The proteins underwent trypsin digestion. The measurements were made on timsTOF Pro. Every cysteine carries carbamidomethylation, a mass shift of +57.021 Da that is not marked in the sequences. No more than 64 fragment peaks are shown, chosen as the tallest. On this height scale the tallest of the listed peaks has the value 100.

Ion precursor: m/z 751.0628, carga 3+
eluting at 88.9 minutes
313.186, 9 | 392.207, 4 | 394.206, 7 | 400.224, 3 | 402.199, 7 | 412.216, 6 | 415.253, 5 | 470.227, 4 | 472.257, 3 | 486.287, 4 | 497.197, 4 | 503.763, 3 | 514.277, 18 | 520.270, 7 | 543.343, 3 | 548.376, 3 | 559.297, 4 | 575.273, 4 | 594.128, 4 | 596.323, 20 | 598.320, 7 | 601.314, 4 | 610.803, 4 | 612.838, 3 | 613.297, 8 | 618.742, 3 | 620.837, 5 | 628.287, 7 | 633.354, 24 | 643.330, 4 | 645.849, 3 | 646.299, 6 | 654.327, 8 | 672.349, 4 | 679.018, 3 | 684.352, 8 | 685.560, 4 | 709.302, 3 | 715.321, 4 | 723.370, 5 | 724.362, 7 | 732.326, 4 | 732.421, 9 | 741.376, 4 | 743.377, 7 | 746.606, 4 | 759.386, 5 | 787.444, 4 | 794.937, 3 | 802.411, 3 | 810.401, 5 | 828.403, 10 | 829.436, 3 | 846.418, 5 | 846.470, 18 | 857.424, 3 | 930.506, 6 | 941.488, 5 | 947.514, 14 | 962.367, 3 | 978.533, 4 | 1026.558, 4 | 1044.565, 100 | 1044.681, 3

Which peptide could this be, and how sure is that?
GSTLSEALSLTFPTNVIQGSTK - 0.99

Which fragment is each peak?
392.21 y4, 412.22 internal-PTNV, 415.25 internal-LSLT, 514.28 y10-NH3(2+), 520.27 y5, 575.27 b6, 596.32 y11(2+), 628.29 b7-H2O, 633.35 y6, 646.30 b7, 732.42 y7, 741.38 b8-H2O, 759.39 b8, 794.94 y15-NH3(2+), 828.40 b9-H2O, 829.44 y8-NH3, 846.42 b9, 846.47 y8, 941.49 b10-H2O, 947.51 y9, 1026.56 y10-H2O, 1044.57 y10

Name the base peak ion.
m/z 1044.565 is y10: the last 10 residues (PTNVIQGSTK), charge 1+.